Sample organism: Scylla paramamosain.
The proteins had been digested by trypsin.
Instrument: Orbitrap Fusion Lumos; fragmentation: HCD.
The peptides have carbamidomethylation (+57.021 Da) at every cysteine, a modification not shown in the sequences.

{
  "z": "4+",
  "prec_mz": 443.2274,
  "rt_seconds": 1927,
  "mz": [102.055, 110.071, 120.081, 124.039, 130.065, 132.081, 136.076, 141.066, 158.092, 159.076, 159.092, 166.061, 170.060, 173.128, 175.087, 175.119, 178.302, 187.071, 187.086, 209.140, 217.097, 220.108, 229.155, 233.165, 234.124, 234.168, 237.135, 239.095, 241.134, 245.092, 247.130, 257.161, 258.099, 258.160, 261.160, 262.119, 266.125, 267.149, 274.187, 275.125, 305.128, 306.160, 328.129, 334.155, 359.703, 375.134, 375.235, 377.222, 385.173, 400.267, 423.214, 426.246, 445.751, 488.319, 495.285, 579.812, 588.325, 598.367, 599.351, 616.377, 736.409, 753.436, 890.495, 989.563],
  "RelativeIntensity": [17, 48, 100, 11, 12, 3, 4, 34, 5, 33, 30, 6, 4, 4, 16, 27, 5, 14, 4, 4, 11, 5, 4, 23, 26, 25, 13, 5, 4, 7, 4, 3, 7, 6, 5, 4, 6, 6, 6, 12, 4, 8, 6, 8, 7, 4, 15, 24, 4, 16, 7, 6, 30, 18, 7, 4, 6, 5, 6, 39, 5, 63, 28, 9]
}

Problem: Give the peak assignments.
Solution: {"y1 +R": 175.12, "y2 +V": 274.19, "y3 +T": 375.24, "y4 +L": 488.32, "y5 +Q": 616.38, "y6 +H": 753.44, "y6(2+)": 377.22, "y7 +H": 890.50, "y7(2+)": 445.75, "y8 +V": 989.56, "y8(2+)": 495.29, "y9(2+) +W": 588.33, "b2 +GE": 187.07, "y1-NH3": 158.09, "y2-NH3": 257.16, "y5-H2O": 598.37, "y5-NH3": 599.35, "y6-NH3": 736.41, "y9-NH3(2+)": 579.81, "a2": 159.08, "internal VH-CO": 209.14, "internal NF-CO": 234.12, "internal VH": 237.14, "internal HH-CO": 247.13, "internal NF": 262.12, "internal HQ": 266.13, "internal HH": 275.13, "internal FW-CO": 306.16, "internal FW": 334.16, "internal WVH": 423.21, "immonium E": 102.06, "immonium H": 110.07, "immonium F": 120.08, "immonium W": 159.09}

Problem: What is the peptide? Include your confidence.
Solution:
* GENFFWVHHQLTVR, 99%

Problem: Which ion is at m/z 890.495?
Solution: What appears at m/z 890.495 is y7, namely the last 7 residues (HHQLTVR), charge 1+.

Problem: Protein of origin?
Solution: Tyrosinase copper-binding domain-containing protein (O3P69_015327, A0AAW0T520), residues 234 to 247.

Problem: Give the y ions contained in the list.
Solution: y1, y2, y3, y4, y5, y6, y7, y8 and y9.

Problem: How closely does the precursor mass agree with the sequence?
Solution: m/z (calc) = 443.2272; error = +0.4 ppm.